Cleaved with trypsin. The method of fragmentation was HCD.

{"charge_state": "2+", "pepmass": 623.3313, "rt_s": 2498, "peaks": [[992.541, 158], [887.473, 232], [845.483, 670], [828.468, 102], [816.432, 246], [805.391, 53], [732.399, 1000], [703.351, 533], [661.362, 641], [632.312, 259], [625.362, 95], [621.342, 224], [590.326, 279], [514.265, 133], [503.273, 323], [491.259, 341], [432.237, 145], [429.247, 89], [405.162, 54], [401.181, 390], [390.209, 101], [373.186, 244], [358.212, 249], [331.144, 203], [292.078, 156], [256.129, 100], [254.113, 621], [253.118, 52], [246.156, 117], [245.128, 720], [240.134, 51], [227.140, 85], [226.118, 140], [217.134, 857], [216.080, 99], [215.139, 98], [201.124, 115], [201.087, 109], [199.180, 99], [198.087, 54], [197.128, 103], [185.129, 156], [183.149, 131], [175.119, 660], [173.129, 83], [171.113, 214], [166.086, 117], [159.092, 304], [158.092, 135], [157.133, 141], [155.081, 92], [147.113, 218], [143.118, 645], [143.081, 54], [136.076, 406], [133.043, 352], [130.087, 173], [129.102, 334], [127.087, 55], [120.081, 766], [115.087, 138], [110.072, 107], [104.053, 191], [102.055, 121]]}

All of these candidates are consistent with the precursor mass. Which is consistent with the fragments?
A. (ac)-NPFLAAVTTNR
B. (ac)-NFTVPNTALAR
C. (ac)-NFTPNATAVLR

Choice A ((ac)-NPFLAAVTTNR). Per candidate, the matched b and y ions number 10 for A, 2 for B and 1 for C.

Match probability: 99%
Fragment assignments:
m/z 732.40: y7
m/z 217.13: int(PF-28)
m/z 120.08: F immonium
m/z 245.13: int(PF)
m/z 845.48: y8
m/z 175.12: y1
m/z 143.12: int(AV-28)
m/z 661.36: y6
m/z 254.11: b2
m/z 401.18: b3
m/z 491.26: y4
m/z 590.33: y5
m/z 358.21: int(PFL)
m/z 373.19: a3
m/z 171.11: int(AV)
m/z 185.13: int(LA)
m/z 157.13: int(LA-28)
m/z 226.12: a2
m/z 115.09: int(AA-28)
m/z 158.09: y1-17
m/z 514.27: b4
m/z 201.12: int(VT)
m/z 390.21: y3
m/z 429.25: int(PFLA)
m/z 173.13: int(VT-28)
m/z 143.08: int(AA)